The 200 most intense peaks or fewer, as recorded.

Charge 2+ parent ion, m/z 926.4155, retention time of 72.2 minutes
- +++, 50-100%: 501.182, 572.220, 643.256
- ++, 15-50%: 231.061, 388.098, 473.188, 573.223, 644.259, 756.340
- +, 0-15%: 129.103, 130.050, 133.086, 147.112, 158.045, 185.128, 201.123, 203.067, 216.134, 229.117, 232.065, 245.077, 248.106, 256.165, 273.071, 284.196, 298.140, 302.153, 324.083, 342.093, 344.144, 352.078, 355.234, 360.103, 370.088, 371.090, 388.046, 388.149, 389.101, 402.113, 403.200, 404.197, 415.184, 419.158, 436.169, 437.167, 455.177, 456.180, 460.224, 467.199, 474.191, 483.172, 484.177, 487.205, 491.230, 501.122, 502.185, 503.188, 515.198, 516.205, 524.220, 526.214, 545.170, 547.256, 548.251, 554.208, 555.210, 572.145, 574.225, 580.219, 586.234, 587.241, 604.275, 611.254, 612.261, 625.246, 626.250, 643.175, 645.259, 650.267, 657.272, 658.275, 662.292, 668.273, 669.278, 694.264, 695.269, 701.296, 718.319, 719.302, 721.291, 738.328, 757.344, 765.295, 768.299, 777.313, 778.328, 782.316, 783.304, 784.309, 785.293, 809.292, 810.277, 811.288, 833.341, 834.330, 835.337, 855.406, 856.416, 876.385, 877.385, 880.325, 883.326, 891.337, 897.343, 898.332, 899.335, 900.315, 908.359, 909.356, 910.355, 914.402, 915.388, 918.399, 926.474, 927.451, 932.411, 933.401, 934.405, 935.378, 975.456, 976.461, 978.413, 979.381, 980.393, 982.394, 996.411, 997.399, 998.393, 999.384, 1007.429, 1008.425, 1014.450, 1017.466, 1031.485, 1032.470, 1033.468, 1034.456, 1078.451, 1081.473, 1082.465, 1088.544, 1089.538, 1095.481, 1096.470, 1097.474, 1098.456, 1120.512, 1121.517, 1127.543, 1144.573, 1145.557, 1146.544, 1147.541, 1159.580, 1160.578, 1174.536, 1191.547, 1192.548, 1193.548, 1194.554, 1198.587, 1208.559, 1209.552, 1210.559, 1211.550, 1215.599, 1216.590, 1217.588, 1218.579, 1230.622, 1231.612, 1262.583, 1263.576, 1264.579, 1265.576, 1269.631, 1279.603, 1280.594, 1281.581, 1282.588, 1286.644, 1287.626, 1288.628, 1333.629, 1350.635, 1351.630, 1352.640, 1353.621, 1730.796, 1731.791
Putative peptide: [+42.0106]-DDDIAALVVDNGSGM[+15.9949]CKA [90%]
Modified residues: acetylation on the N-terminus and oxidation on M15
Calculated mass: 1850.8026 Da
Explained intensity: 66%
Protein: Actin, cytoplasmic 1 (ACTB, P60709)
Organism: Homo sapiens
Observed mass: 1850.816 Da
Residues the ladder does not order: N11-A18
Annotation:
  130.050 a1
  158.045 b1
  185.128 internal-IA
  201.123 y2-NH3
  203.067 internal-DD-CO
  229.117 internal-DI
  231.061 internal-DD
  232.065 internal-DD M+1
  245.077 a2
  256.165 internal-IAA
  273.071 b2
  284.196 internal-ALV
  344.144 internal-DDI
  355.234 internal-AALV
  360.103 a3
  370.088 b3-H2O
  371.090 b3-H2O M+1
  388.098 b3
  389.101 b3 M+1
  404.197 y4-CH4SO
  415.184 internal-DDIA
  436.169 internal-GM[+15.9949]CK
  473.188 a4
  474.191 a4 M+1
  483.172 b4-H2O
  484.177 b4-H2O M+1
  501.182 b4
  502.185 b4 M+1
  503.188 b4 M+2
  548.251 y6-CH4SO
  554.208 b5-H2O
  555.210 b5-H2O M+1
  572.220 b5
  573.223 b5 M+1
  574.225 b5 M+2
  625.246 b6-H2O
  626.250 b6-H2O M+1
  643.256 b6
  644.259 b6 M+1
  645.259 b6 M+2
  738.328 b7-H2O
  756.340 b7
  757.344 b7 M+1
  765.295 y8-H2O
  783.304 y8
  784.309 y8 M+1
  855.406 b8
  856.416 b8 M+1
  880.325 y9-H2O
  898.332 y9
  899.335 y9 M+1
  997.399 y10
  1032.470 y11-CH4SO
  1033.468 y11-CH4SO M+1
  1096.470 y11
  1097.474 y11 M+1
  1145.557 y12-CH4SO
  1191.547 y12-H2O
  1192.548 y12-H2O M+1
  1193.548 y12-H2O M+2
  1194.554 y12-H2O M+3
  1209.552 y12
  1210.559 y12 M+1
  1216.590 y13-CH4SO
  1217.588 y13-CH4SO M+1
  1262.583 y13-H2O
  1263.576 y13-H2O M+1
  1264.579 y13-H2O M+2
  1265.576 y13-H2O M+3
  1280.594 y13
  1287.626 y14-CH4SO
  1288.628 y14-CH4SO M+1
  1333.629 y14-H2O
  1351.630 y14
  1352.640 y14 M+1

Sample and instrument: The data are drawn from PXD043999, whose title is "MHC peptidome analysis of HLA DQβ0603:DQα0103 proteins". The sample derives from Homo sapiens. Experimental condition: material: EBV-transformed B cell line, HLA-DQ peptidome. The spectra come from peptides that were not subjected to protease digestion. Acquisition: HCD on Q Exactive.